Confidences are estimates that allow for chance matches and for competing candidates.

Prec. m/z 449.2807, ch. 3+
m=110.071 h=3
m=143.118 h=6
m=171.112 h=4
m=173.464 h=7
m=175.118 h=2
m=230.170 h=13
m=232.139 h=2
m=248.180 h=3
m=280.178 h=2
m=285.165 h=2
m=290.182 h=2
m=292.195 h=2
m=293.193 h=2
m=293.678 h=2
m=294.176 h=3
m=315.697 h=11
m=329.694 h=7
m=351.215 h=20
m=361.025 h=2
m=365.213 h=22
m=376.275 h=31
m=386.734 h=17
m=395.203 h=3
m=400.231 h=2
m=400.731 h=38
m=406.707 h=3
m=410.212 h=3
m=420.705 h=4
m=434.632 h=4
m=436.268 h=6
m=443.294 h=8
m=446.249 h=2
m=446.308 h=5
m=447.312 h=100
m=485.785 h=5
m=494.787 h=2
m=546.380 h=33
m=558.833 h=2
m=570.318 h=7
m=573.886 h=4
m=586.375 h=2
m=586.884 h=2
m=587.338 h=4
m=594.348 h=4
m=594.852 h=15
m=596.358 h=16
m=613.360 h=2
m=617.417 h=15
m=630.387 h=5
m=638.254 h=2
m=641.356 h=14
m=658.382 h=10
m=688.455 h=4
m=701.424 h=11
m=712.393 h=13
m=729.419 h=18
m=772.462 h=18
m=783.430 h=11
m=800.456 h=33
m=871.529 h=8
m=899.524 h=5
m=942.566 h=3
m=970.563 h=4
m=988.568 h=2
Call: [TMT6plex]-RGSGAAAVAK[TMT6plex]
Confidence: firm
Modifications: a TMT 6/10/11-plex tag on the N-terminus and a TMT 6/10/11-plex tag on K10 | Elemental formula: C52[13C]8H106N16[15N]2O16 | Theoretical neutral mass: 1344.8243 Da | Mass error: -3.0 ppm | Share of listed intensity explained: 73% | Backbone bonds with an ion: 7 of 9 | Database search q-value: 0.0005 | From protein: ER membrane protein SH3 (CTHT_0067020, G0SGN8) | Protein positions: 219-228
Fragment annotation:
447.312 → y2
400.731 → b7(2+)
800.456 → b7
546.380 → y3
376.275 → y1
365.213 → b6(2+)
729.419 → b6
772.462 → a7
617.417 → y4
641.356 → b5-17
712.393 → b6-17
230.170 → tag ion
783.430 → b7-17
701.424 → a6
658.382 → b5
871.529 → a8
443.294 → b2
329.694 → b5(2+)
570.318 → b4-17
143.118 → int(AV-28)
630.387 → a5
899.524 → b8
485.785 → b9(2+)
970.563 → b9
171.112 → int(AV)
688.455 → y5
942.566 → a9
294.176 → b4(2+)

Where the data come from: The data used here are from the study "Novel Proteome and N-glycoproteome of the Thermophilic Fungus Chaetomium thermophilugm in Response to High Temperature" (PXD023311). Sample source (organism): Thermochaetoides thermophila. enzyme=trypsin. The peptide ions were fragmented by HCD; the mass spectrometer was Q Exactive Plus.